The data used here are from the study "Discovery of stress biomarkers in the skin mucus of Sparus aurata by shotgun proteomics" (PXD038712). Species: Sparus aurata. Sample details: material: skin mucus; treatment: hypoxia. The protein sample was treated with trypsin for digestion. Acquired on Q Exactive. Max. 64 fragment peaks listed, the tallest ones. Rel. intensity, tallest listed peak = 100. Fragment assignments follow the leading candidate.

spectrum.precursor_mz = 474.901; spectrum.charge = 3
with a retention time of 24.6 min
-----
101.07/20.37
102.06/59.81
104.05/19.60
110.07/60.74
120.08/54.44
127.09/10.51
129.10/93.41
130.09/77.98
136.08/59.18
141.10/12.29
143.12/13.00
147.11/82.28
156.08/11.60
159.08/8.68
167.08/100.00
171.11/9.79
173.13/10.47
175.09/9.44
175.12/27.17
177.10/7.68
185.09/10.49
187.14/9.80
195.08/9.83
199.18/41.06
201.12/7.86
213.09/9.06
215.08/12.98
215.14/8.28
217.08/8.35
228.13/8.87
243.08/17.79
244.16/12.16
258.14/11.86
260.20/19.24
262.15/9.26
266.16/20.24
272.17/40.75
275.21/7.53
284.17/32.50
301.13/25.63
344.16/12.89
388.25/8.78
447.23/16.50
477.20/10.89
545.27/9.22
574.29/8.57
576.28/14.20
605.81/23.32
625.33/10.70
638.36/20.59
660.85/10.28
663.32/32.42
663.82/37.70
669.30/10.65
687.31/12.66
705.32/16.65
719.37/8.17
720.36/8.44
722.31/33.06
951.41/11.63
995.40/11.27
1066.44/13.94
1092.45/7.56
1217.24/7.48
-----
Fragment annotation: 147.11 y1 | 260.20 y2 | 388.25 y4 | 605.81 y11^2 | 663.32 y12^2 | 213.09 b2 | 1092.45 b10 | 129.10 y1-H2O | 130.09 y1-NH3 | 195.08 b2-H2O | 185.09 a2 | 102.06 E immonium | 136.08 Y immonium | 663.82 y12^2+i
Candidate sequences: {"PDTERDASYGALK": "99%"}
Modifications: none; Elemental formula: C60H95N17O23; From protein: Desmoplakin b (LOC115591463, A0A671W225); Protein's organism: Sparus aurata; Precursor neutral mass: 1421.681 Da; Termini: one end was not made by the enzyme